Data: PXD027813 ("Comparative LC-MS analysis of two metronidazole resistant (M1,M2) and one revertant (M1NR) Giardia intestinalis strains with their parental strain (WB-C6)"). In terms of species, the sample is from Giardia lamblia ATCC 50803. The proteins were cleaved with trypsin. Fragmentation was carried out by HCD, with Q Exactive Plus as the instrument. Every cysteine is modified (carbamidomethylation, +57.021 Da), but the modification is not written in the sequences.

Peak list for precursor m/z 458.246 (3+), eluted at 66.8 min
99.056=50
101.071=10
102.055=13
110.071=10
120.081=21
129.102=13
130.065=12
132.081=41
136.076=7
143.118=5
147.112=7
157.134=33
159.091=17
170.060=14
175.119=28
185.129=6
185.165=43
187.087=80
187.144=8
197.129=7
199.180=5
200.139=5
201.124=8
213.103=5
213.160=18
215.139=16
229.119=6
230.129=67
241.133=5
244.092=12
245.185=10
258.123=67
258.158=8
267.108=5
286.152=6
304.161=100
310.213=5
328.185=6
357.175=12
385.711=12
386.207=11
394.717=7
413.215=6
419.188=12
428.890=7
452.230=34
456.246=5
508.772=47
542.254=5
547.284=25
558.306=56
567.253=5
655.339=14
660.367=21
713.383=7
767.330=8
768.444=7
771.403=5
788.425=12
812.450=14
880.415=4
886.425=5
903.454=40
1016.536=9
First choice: AWVLDQLKDER
Estimated confidence: firm, 99%
Lower-ranked matches: none close
Matched intensity: 61%; Bond coverage: 9 of 10; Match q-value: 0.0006; Cleavage: one end was not made by the enzyme
Assigned peaks:
imm(Q): 101.07
imm(E): 102.06
imm(W): 159.09
y(1): 175.12
internal VL-CO: 185.17
internal LD-CO: 201.12
internal VL: 213.16
internal LD: 229.12
a(2): 230.13
internal DQ: 244.09
b(2): 258.12
y(2)-H2O: 286.15
y(2): 304.16
internal VLD: 328.19
internal LDQ: 357.18
y(6)-H2O++: 385.71
y(6)-NH3++: 386.21
y(6)++: 394.72
y(3): 419.19
y(7)++: 452.23
internal VLDQ: 456.25
y(8)++: 508.77
y(4): 547.28
y(9)++: 558.31
y(5): 660.37
y(6)-NH3: 771.40
y(6): 788.43
y(7)-NH3: 886.43
y(7): 903.45
y(8): 1016.54